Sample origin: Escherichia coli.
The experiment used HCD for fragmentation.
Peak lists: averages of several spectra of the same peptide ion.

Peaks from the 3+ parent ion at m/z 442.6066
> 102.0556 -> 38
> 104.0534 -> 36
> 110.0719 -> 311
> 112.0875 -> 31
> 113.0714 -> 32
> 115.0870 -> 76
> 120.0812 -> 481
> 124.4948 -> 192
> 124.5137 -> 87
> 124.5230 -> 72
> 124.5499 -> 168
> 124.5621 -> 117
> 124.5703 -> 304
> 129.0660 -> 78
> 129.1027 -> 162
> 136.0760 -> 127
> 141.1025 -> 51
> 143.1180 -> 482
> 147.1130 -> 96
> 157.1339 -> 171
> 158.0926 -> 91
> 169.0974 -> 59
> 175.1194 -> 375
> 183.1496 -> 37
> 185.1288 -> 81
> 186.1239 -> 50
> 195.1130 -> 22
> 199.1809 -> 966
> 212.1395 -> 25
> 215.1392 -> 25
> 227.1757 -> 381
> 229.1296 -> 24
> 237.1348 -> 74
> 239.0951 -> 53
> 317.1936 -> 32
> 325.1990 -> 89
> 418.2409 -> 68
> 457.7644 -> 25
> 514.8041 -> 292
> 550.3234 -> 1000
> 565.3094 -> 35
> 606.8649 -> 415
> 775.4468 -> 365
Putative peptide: LLAPRPLFTAAR [99%]
Molecular formula: C62H104N18O14 | Share of listed intensity explained: 65% | Cleavages seen: 8 of 11 | Taxon: Escherichia coli
Fragment assignments: y10 2+ 550.3234; a2 199.1809; imm(F) 120.0812; y11 2+ 606.8649; b2 227.1757; y1 175.1194; y7 775.4468; y9 2+ 514.8041; internal LA-CO 157.1339; y1-NH3 158.0926; internal APR 325.1990; internal LA 185.1288; y4 418.2409; internal AP 169.0974; internal AP-CO 141.1025; y5 565.3094; y3 317.1936; imm(R-NH3) 112.0875; y8-NH3 2+ 457.7644; y2-NH3 229.1296